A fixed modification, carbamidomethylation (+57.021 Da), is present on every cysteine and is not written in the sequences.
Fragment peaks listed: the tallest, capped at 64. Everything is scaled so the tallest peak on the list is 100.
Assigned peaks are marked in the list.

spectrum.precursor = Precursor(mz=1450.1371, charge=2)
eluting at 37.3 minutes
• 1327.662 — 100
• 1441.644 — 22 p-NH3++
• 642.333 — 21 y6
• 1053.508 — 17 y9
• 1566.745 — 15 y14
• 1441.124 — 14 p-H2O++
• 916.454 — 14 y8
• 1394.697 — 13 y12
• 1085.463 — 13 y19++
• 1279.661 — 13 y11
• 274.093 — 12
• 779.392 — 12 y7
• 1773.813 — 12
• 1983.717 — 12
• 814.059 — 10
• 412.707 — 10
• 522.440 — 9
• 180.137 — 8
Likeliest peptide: SVTVVEDDEDEDGDDLLHHHHVSGSR (fairly confident, 90%)
Mods: none
Molecular formula: C118H179N37O49
Calculated monoisotopic mass: 2898.2652 Da
Error: -1.9 ppm
Observed mass: 2898.260 Da
Order not fixed by the main ion series: S1-D7, D8-D12, G13-D14, H21-R26

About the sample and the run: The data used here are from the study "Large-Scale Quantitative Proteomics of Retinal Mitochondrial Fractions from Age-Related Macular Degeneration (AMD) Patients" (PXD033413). The material is from Homo sapiens. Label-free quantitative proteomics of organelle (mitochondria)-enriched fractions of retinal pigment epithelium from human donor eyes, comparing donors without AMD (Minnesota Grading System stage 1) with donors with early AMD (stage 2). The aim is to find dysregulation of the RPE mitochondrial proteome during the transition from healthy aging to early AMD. Sample details: material: retinal pigment epithelium, organelle-enriched fraction; clinical group: early AMD (Minnesota Grading System stage 2). The peptides come from proteins digested with trypsin. Instrument | Orbitrap Fusion Lumos.